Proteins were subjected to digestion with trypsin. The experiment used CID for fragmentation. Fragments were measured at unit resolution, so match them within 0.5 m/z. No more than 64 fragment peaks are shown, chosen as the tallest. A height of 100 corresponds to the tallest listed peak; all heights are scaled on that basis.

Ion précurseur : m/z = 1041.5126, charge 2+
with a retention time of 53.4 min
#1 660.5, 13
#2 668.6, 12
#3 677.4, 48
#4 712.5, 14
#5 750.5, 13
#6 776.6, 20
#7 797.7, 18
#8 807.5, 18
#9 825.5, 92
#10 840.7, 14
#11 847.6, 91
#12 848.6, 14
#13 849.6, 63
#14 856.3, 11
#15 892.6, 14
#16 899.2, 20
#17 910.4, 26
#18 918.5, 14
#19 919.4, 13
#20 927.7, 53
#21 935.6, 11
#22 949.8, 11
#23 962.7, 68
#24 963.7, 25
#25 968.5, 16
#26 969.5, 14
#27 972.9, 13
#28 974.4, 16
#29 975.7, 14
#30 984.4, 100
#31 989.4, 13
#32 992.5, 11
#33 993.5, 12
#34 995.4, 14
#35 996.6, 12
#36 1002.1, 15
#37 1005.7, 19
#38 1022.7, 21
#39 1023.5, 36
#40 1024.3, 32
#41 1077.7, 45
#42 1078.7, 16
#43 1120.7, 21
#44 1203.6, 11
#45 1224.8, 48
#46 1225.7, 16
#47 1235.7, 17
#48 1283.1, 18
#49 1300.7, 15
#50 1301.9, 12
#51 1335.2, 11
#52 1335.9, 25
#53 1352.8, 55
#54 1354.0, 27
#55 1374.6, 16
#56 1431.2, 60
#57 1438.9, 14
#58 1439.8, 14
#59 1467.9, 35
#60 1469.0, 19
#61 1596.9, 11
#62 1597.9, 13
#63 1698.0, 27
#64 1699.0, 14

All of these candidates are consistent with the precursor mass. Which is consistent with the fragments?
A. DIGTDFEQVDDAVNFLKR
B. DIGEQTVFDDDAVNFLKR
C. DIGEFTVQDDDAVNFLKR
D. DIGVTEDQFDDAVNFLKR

Best fit: D

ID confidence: 0.99
Identified fragments: y5-NH3 (660.5), b7-H2O (712.5), y6 (776.6), y7 (847.6), y7 13C (848.6), y14^2 (849.6), y15^2 (899.2), y16^2 (927.7), y8 (962.7), y8 13C (963.7), y17^2 (984.4), b9 (1005.7), y9 (1077.7), y9 13C (1078.7), b10 (1120.7), y10 (1224.8), y10 13C (1225.7), b11 (1235.7), y11 (1352.8), y11 13C (1354.0), y12 (1467.9), y12 13C (1469.0), y13 (1596.9), y13 13C (1597.9), y14 (1698.0), y14 13C (1699.0)